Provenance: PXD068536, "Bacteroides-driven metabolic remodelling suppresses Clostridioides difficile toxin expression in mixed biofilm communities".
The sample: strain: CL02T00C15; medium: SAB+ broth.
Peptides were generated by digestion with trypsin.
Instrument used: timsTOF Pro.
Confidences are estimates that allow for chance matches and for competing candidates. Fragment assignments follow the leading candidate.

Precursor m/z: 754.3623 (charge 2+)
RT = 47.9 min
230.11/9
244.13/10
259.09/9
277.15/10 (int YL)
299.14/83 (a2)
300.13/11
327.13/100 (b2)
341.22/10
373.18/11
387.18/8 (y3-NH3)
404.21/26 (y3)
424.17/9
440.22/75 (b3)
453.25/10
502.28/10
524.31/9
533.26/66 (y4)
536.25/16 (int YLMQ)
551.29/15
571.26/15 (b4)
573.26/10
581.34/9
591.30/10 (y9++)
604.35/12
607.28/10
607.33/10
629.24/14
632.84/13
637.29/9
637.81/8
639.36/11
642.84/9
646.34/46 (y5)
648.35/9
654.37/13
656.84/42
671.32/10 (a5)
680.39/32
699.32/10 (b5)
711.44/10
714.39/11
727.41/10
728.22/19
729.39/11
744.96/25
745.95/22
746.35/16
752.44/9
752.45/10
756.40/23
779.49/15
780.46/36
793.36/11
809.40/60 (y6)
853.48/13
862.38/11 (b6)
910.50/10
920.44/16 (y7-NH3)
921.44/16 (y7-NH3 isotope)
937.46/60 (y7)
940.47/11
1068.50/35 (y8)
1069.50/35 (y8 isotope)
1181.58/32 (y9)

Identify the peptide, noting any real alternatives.
YYLMQYIEQEK [0.99]